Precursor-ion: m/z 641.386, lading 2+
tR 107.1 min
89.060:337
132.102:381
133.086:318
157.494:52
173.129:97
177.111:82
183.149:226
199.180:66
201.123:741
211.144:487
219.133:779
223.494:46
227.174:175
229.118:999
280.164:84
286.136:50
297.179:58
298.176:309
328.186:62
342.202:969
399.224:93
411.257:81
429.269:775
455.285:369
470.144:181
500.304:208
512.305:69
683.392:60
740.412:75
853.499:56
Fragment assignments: 132.10: y1; 183.15: int(PL-28); 199.18: int(LL-28); 201.12: a2; 211.14: int(PL); 219.13: y2; 227.17: int(LL); 229.12: b2; 280.16: int(PLS-18); 286.14: int(DVA); 298.18: int(PLS); 328.19: int(LDV); 342.20: b3; 399.22: int(LDVA); 411.26: y4-18; 429.27: y4; 455.29: b4; 500.30: y5; 683.39: b6; 853.50: b8
Rank 1: DLLLLDVAPLSL
Probability correct: 0.99
Other possibilities: nothing close
Theoretical neutral mass: 1280.7592 Da
Explained intensity: 84%
Bond coverage: 8 of 11
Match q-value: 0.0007
Neutral mass: 1280.757 Da

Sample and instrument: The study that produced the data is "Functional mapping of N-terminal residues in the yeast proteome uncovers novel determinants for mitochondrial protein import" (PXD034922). Source species: Saccharomyces cerevisiae. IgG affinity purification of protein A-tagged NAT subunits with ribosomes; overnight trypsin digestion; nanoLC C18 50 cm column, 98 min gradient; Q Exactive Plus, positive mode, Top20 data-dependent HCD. The proteins underwent trypsin digestion. Method used for fragmentation: HCD.